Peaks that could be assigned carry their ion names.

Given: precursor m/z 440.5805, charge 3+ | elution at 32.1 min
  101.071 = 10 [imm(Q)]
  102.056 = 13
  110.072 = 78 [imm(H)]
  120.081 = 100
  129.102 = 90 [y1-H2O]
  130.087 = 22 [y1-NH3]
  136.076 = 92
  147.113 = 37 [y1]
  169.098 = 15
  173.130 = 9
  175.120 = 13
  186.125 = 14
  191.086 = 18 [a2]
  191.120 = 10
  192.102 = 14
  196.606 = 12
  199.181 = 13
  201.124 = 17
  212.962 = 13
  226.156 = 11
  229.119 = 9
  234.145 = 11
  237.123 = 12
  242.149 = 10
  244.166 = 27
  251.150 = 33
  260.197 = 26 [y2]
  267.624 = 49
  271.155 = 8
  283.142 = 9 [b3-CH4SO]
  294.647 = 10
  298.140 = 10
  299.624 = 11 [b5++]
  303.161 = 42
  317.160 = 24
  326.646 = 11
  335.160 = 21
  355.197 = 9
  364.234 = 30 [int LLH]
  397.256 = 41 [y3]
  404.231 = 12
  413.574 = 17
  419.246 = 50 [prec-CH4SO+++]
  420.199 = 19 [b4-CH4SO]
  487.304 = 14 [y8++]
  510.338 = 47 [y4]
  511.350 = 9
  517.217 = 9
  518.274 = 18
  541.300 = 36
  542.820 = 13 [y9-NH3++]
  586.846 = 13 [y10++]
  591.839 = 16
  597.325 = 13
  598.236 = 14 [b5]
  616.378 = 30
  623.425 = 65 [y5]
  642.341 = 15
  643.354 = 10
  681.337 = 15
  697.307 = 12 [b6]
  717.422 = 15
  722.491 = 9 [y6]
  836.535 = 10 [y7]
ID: M(ox)AQHNVLLHLK (confidence 99%)
Modified residues: oxidation on M1
Molecular formula: C58H98N18O15S
Calculated monoisotopic mass: 1318.7180 Da
Intensity explained: 43%
Backbone bonds with an ion: 9 of 10
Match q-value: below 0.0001

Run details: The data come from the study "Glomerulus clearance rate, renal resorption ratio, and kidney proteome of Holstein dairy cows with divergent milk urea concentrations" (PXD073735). Material from Bos taurus was analysed. Proteins were proteolysed with trypsin. The experiment used Q Exactive HF as its mass spectrometer.